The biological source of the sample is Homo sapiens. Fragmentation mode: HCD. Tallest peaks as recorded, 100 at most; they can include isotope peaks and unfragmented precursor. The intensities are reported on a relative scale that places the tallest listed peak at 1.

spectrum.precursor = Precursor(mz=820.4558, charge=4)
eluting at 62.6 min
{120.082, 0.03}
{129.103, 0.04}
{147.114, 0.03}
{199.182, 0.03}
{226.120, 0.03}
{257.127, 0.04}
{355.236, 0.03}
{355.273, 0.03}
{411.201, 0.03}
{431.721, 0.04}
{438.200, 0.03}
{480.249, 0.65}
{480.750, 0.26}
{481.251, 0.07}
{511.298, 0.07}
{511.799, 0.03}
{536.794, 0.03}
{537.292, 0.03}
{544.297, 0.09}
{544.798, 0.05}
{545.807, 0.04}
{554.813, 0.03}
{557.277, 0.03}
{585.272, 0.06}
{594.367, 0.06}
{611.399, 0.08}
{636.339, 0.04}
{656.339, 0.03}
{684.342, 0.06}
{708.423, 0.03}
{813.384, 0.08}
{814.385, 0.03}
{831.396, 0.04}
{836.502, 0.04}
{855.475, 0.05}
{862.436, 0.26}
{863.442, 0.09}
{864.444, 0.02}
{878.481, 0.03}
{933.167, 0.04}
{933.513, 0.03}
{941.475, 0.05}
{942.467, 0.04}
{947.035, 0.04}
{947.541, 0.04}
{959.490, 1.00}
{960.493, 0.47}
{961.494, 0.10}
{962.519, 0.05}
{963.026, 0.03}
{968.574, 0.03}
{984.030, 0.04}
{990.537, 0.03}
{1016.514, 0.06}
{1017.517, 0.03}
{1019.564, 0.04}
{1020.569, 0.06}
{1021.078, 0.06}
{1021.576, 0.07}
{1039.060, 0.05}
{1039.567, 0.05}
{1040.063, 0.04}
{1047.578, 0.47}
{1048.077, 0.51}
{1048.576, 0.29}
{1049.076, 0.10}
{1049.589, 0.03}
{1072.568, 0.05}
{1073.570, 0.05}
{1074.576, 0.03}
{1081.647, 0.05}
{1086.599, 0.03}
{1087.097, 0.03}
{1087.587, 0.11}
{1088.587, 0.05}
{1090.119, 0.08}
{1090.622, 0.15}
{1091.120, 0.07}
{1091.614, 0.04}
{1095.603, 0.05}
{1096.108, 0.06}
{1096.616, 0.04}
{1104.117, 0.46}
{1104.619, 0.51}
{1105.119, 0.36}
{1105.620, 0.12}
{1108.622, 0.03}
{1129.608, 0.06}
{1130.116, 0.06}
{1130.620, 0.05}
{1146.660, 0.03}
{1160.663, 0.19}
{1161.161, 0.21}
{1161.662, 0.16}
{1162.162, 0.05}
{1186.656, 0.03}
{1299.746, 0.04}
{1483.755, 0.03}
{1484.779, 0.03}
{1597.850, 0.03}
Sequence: KLIQQPQNASMFVNRPALGILPPENFVEK, 0.99
Intensity explained: 86%; Measured neutral mass: 3277.794 Da
Explained peaks: 959.490 y8, 480.249 y8++, 1104.619 b20++ isotope, 1048.077 b19++ isotope, 1047.578 b19++, 960.493 y8 isotope, 1104.117 b20++, 1105.119 b20++ 2nd isotope, 1048.576 b19++ 2nd isotope, 480.750 y8++ isotope, 862.436 y7, 1161.161 b21++ isotope, 1160.663 b21++, 1161.662 b21++ 2nd isotope, 1090.622 b10-H2O, 1105.620 b20++ 3rd isotope, 961.494 y8 2nd isotope, 1049.076 b19++ 3rd isotope, 863.442 y7 isotope, 611.399 b5, 481.251 y8++ 2nd isotope, 511.298 b9++, 1021.576 y18++ 2nd isotope, 684.342 int PPENFV, 1021.078 y18++ isotope, 1020.569 y18++, 594.367 b5-NH3, 585.272 int PPENF, 1130.116 y20++ isotope, 1096.108 b20-NH3++ isotope, 1129.608 y20++, 941.475 y8-H2O, 962.519 b17++, 1162.162 b21++ 3rd isotope, 1039.060 b19-NH3++, 1039.567 b19-NH3++ isotope, 1130.620 y20++ 2nd isotope, 1095.603 b20-NH3++, 1073.570 y9 isotope, 1072.568 y9, 942.467 y8-NH3, 1040.063 b19-NH3++ 2nd isotope, 947.541 y17++ isotope, 431.721 y7++, 129.103 y1-H2O, 636.339 y5, 947.035 y17++, 836.502 b7, 1096.616 b20-NH3++ 2nd isotope, 257.127 int QQ, 355.236 int LIQ, 120.082 Imm-F, 878.481 b15++, 226.120 int QP, 355.273 b3, 963.026 b17++ isotope, 411.201 int PQNA, 933.513 b8-NH3, 147.114 y1, 1108.622 b10, 537.292 y9++ isotope, 1074.576 y9 2nd isotope, 438.200 int PPEN, 536.794 y9++, 554.813 b10++, 511.799 b9++ isotope, 864.444 y7 2nd isotope